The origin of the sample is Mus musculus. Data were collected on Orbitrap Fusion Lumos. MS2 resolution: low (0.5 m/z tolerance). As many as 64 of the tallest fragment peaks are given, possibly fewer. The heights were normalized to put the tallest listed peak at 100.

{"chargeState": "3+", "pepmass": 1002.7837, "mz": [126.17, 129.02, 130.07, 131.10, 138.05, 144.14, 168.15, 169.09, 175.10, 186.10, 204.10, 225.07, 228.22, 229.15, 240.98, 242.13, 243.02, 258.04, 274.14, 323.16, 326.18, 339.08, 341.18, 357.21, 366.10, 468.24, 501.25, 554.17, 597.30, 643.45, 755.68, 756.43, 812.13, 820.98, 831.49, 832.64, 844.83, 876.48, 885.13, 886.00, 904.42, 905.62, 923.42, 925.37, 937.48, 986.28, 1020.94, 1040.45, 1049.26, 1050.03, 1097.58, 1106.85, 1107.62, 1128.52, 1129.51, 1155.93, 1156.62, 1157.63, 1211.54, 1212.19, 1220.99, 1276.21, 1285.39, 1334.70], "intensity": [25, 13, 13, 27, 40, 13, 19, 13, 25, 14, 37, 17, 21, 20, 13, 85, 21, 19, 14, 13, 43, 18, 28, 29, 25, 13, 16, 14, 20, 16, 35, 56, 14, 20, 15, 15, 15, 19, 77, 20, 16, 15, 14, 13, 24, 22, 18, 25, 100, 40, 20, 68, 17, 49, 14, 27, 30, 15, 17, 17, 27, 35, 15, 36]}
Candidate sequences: no confident match
Precursor neutral mass: 3005.329 Da